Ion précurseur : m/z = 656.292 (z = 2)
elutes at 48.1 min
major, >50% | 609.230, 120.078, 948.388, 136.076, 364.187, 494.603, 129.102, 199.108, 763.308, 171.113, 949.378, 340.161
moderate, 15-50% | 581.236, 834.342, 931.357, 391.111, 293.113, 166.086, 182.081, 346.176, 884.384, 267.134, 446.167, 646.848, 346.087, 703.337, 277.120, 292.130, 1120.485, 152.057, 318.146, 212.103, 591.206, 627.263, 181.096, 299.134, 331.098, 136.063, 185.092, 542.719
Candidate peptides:
1) SPNM[Oxidation]YPGANPTF	0.99
Modified residues: oxidation on M4
Chemical formula: C58H82N14O19S
Backbone bonds with an ion: 9 of 11
From protein: Myelin-associated neurite-outgrowth inhibitor (FAM168B, A1KXE4)
Position in protein: 38-49
Organism: Homo sapiens
Order taken from the database: S1-P2, P6-G7
Peak identities:
120.078	imm F
136.076	imm Y
166.086	y1
171.113	internal PT-CO
181.096	internal PT-H2O
185.092	b2
199.108	internal PT
212.103	internal PN
267.134	y2
299.134	b3
318.146	internal YPG
340.161	internal PGAN
346.176	y3-H2O
364.187	y3
446.167	b4
581.236	a5
609.230	b5
703.337	y7
763.308	b7
834.342	b8
884.384	b9-CH4SO
931.357	b9-NH3
948.388	b9

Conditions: Taxon: Homo sapiens. Sample conditions: strain: C1R.B*35:01; material: B-lymphoblastoid cells; genotype: transfected with HLA-B*35:01; treatment: uninfected; extract: HLA class I peptides immunopurified with W6/32 antibody; fraction: pool 7. The experiment did not involve protease digestion of the sample. The mass spectrometer was Q Exactive.